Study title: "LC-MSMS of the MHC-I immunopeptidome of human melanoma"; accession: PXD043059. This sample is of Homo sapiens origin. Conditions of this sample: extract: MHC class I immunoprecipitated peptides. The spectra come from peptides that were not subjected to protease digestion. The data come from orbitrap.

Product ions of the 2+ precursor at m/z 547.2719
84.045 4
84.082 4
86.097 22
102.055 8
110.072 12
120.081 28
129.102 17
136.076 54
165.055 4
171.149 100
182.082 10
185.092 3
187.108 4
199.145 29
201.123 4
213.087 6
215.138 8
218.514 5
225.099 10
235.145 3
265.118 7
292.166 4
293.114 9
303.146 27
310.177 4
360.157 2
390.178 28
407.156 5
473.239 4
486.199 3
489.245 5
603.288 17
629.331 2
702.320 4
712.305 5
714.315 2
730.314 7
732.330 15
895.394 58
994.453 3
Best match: VVYENVSHF
Estimated confidence: confident
Mods: none | Chemical formula: C51H72N12O15 | Monoisotopic mass: 1092.5240 Da | Mass error: +4.8 ppm | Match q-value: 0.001 | Neutral mass: 1092.529 Da | Residues whose order the peaks leave open: H8-F9
Ions assigned: 84.045 is imm. E-18 | 102.055 is imm. E | 110.072 is imm. H | 120.081 is imm. F | 136.076 is imm. Y | 171.149 is a2 | 187.108 is int(VS) | 199.145 is b2 | 225.099 is int(SH) | 265.118 is int(YE-28) | 293.114 is int(YE) | 303.146 is y2 | 390.178 is y3 | 407.156 is int(YEN) | 473.239 is b4-18 | 489.245 is y4 | 603.288 is y5 | 714.315 is y6-18 | 732.330 is y6 | 895.394 is y7 | 994.453 is y8